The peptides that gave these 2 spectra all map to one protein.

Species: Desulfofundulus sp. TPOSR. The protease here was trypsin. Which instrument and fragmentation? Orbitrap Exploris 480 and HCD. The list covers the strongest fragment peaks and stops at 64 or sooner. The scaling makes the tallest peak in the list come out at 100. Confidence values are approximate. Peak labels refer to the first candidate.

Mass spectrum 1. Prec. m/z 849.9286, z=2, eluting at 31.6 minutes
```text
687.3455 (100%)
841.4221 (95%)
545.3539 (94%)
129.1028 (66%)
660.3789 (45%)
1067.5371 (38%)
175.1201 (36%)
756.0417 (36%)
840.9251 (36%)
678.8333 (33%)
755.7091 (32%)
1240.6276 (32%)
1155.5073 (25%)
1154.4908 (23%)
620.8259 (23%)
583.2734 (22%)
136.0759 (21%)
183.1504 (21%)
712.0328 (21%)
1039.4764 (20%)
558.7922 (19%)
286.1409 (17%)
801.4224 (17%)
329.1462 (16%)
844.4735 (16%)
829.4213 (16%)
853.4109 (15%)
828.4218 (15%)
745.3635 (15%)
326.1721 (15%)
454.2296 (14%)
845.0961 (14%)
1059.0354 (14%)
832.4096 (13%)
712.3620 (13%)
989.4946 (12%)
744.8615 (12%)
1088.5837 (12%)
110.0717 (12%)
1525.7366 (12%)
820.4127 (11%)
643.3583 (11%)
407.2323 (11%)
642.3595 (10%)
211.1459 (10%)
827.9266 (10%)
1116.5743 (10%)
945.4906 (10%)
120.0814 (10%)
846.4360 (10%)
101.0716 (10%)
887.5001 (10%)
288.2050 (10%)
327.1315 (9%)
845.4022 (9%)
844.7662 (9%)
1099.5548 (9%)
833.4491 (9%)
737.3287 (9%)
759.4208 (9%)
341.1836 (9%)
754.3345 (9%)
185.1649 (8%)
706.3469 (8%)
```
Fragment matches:
y1 +R	175.1201
y2 +I	288.2050
y4 +TR	545.3539
y5 +D	660.3789
y7 +AD	846.4360
y10 +GNV	1116.5743
y10++	558.7922
y12++ +QE	687.3455
y13++ +D	744.8615
b2 +PL	211.1459
b3 +D	326.1721
b4 +Q	454.2296
b5 +E	583.2734
b7 +GN	754.3345
b8 +V	853.4109
b10 +AD	1039.4764
b11 +D	1154.4908
y5-H2O	642.3595
y5-NH3	643.3583
y7-H2O	828.4218
y7-NH3	829.4213
y10-NH3	1099.5548
y12-NH3++	678.8333
a2	183.1504
prec-H2O++	840.9251
prec-NH3++	841.4221
internal VAD	286.1409
Q immonium	101.0716
y13++ M+1	745.3635
Best candidate: PLDQEGNVADDTRIR - 99%

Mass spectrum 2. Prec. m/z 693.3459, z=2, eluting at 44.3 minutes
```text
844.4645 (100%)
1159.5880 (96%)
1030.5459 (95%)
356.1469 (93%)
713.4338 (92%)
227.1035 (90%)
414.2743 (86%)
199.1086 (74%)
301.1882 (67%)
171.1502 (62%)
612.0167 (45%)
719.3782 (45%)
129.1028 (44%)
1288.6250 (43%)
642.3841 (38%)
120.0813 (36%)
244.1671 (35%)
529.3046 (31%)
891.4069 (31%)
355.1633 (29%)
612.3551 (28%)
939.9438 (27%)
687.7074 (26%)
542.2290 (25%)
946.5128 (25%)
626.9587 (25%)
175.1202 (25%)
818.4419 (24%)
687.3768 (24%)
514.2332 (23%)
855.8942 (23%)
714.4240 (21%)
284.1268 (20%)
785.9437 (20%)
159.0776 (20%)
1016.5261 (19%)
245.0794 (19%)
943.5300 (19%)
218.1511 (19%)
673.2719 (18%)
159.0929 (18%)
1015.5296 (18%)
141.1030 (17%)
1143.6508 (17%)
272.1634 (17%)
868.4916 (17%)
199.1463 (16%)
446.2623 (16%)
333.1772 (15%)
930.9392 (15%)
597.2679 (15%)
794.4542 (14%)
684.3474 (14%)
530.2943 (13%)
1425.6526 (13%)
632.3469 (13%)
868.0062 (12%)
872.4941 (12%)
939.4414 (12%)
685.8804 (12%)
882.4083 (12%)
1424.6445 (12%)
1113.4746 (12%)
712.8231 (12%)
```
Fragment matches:
y2 +PK	244.1671
y3 +G	301.1882
y4 +I	414.2743
y5 +D	529.3046
y6 +L	642.3841
y8 +MA	844.4645
y9 +W	1030.5459
y10 +E	1159.5880
y11 +E	1288.6250
b2 +PE	227.1035
b3 +E	356.1469
b4 +W	542.2290
b5 +M	673.2719
y1-H2O	129.1028
a2	199.1086
a4	514.2332
prec-H2O++	684.3474
W immonium	159.0929
Best candidate: PEEWMALDIGPK - 99%

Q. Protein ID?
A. Phosphoglycerate kinase (pgk, A0A1M6C497, Desulfofundulus thermosubterraneus).

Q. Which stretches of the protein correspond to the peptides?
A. PLDQEGNVADDTRIR (24-38), PEEWMALDIGPK (287-298).

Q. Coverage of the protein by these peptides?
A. 27 of 395 residues covered (7%).